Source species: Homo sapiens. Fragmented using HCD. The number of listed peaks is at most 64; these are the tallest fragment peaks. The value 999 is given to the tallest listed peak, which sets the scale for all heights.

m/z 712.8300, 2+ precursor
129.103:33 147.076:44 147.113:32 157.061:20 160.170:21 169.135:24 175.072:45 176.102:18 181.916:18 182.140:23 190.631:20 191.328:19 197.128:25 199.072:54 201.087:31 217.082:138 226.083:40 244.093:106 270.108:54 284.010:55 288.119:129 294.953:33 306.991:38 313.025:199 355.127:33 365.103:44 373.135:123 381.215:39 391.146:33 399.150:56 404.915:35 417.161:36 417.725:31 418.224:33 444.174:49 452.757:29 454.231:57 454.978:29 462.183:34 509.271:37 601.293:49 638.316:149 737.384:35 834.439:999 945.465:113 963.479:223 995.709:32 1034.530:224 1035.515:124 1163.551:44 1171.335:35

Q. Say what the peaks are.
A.
147.11  y1 +K
381.22  y3 +FS
509.27  y4 +Q
638.32  y5 +E
737.38  y6 +V
834.44  y7 +P
417.73  y7^2
963.48  y8 +E
1034.53  y9 +A
1163.55  y10 +E
175.07  b2 +SS
391.15  b4 +SE
462.18  b5 +A
129.10  y1-H2O
945.47  y8-H2O
157.06  b2-H2O
244.09  b3-H2O
373.14  b4-H2O
444.17  b5-H2O
147.08  a2
169.14  int PV-CO
197.13  int PV
199.07  int SE-H2O
201.09  int EA
217.08  int SE
270.11  int SEA-H2O
288.12  int SEA
417.16  int SEAE
454.23  int PVEQ
418.22  y7^2 13C

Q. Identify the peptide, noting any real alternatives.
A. SSSEAEPVEQFSK
How sure: strong, 90%

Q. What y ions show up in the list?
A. y1, y3, y4, y5, y6, y7, y8, y9 and y10.